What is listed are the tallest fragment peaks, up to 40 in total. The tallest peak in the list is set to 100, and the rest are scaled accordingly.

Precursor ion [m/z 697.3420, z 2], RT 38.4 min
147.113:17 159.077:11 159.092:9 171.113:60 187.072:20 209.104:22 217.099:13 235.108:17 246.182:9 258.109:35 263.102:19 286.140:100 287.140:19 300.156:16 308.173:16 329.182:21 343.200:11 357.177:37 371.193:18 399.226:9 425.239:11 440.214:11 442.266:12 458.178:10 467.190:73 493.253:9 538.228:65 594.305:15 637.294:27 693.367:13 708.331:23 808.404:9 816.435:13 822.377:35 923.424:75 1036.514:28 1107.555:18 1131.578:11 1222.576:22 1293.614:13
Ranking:
1. FDSDIMYYIVK | 0.90
Formula: C66H96N12O19S | Precursor mass error: +4.2 ppm | Cleavages seen: 5 of 10 | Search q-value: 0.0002 | Neutral mass: 1392.669 Da | Order not shown by the fragments: F1-D2, S3-I5, Y7-I9
Assigned peaks: b2 at 263.102; a2 at 235.108; y1 at 147.113; y6 at 816.435; y9 at 1131.578; y5 2+ at 343.200; y2 at 246.182

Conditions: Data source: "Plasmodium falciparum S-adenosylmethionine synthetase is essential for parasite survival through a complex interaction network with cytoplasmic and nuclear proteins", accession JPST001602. The digestion used trypsin. Precursors were fragmented using HCD.